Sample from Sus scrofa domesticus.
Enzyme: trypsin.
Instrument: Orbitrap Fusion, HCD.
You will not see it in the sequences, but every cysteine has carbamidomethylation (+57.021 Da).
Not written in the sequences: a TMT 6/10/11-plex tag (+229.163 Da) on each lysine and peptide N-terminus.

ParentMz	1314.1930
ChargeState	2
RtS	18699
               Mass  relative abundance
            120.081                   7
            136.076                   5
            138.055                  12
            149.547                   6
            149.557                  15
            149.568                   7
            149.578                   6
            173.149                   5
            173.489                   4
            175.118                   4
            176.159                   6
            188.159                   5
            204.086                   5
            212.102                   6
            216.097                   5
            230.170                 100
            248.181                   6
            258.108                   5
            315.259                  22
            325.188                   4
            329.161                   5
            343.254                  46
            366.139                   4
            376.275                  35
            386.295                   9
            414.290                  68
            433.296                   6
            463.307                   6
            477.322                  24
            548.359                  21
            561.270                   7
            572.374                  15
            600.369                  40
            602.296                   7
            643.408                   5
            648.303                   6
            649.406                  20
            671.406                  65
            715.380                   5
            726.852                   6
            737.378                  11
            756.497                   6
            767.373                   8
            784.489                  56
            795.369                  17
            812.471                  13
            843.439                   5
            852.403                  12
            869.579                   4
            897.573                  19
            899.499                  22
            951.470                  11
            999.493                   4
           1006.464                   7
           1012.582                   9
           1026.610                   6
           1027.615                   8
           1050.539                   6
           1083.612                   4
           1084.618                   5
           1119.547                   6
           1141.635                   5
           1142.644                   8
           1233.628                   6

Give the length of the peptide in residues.
The peptide has 19 residues.

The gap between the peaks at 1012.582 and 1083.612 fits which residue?
The residue mass of alanine (A) is 71.037, which matches the gap of 71.030.

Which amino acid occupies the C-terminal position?
Lysine, symbol K.

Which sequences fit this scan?
LAWALIEDNCEALSYTATK (almost certain, 99%)

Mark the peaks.
136.076 -> imm Y; 230.170 -> cleaved tag; 315.259 -> a1; 329.161 -> int(AWA); 343.254 -> b1; 376.275 -> y1; 386.295 -> a2; 414.290 -> b2; 477.322 -> y2; 548.359 -> y3; 572.374 -> a3; 600.369 -> b3; 643.408 -> a4; 649.406 -> y4; 671.406 -> b4; 756.497 -> a5; 784.489 -> b5; 812.471 -> y5; 869.579 -> a6; 897.573 -> b6; 899.499 -> y6; 1012.582 -> y7; 1026.610 -> b7; 1083.612 -> y8; 1084.618 -> y8 iso1; 1141.635 -> b8

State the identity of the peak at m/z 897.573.
At m/z 897.573 the ion is b6, which denotes the first 6 residues (LAWALI), charge 1+.

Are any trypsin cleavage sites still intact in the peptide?
No, none.

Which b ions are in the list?
b1, b2, b3, b4, b5, b6, b7 and b8.

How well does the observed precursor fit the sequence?
Theory gives m/z 1314.1932; the error is then -0.1 ppm.